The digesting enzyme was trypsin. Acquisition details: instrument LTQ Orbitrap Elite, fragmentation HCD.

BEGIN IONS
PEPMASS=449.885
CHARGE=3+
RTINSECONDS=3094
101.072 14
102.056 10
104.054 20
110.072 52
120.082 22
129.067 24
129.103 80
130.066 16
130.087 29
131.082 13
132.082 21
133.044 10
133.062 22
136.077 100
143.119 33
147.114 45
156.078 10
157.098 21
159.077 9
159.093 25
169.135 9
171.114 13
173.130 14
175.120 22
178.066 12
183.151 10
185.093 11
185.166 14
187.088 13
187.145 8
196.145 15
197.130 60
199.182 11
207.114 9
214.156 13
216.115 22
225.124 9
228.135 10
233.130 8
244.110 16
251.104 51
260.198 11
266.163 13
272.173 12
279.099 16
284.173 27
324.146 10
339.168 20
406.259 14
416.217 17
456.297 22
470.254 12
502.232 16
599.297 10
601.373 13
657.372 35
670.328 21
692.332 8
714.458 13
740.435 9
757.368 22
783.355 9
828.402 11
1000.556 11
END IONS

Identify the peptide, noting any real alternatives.
1. QIDYASAEWHK: 99%

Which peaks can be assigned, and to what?
136.077  Imm-Y
129.103  y1-H2O
110.072  Imm-H
147.114  y1
130.087  y1-NH3
284.173  y2
159.093  Imm-W
757.368  y6
670.328  y5
339.168  b3-H2O
502.232  b4-H2O
101.072  a1
266.163  y2-H2O
214.156  a2
470.254  y3
828.402  y7
599.297  y4
102.056  Imm-E
225.124  b2-NH3

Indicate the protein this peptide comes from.
37 kDa cell surface protein (CSP37, P53707), residues 209 to 219 (shared; other genes: 1).

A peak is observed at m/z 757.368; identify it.
m/z 757.368 is y6: the last 6 residues (SAEWHK), charge 1+.